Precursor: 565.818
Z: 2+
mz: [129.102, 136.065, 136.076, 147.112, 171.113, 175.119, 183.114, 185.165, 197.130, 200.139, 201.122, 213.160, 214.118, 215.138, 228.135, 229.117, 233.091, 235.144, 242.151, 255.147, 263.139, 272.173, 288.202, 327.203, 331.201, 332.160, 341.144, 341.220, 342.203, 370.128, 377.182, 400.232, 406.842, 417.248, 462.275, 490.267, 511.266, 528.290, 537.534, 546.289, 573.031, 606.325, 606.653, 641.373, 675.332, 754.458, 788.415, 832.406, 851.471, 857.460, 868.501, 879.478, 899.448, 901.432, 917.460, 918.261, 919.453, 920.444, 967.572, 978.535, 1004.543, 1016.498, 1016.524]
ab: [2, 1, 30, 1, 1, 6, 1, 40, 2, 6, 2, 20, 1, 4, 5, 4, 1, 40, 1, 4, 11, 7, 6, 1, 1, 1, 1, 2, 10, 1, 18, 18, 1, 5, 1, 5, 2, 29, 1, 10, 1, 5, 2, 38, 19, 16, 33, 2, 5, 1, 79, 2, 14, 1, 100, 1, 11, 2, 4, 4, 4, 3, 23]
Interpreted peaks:
m/z 136.076: Y immonium
m/z 175.119: y1+
m/z 200.139: int. NL-CO
m/z 214.118: int. VN
m/z 228.135: int. NL
m/z 235.144: a2+
m/z 242.151: int. LQ
m/z 255.147: y2-NH3+
m/z 263.139: b2+
m/z 272.173: y2+
m/z 327.203: int. VNL
m/z 341.220: int. NLL
m/z 377.182: b3+
m/z 400.232: y4+
m/z 462.275: a4+
m/z 490.267: b4+
m/z 511.266: y5-NH3+
m/z 528.290: y5+
m/z 641.373: y6+
m/z 754.458: y7+
m/z 851.471: y8-NH3+
m/z 868.501: y8+
m/z 967.572: y9+
Possible identities:
1. YVNLLQGAPR - confident, 99%
Mods: none; Molecular formula: C51H83N15O14; Monoisotopic mass: 1129.6244 Da; Share of listed intensity explained: 49%; Cleavages seen: 8 of 9; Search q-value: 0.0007; Neutral mass: 1129.621 Da; Order not fixed by the main ion series: G7-A8

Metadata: Species in the dataset: Spodoptera frugiperda and Trichoplusia ni. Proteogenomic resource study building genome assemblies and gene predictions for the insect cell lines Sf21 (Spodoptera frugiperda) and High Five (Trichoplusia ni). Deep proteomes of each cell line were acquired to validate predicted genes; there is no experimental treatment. Conditions of this sample: strain: High Five; material: cells; extract: tryptic peptides, high pH reversed-phase prefractionated; method: MaxQuant Andromeda peak list, HCD FTMS. The peptides result from digestion with trypsin. Processing: isotope clusters collapsed and converted to charge 1; other peaks left as measured.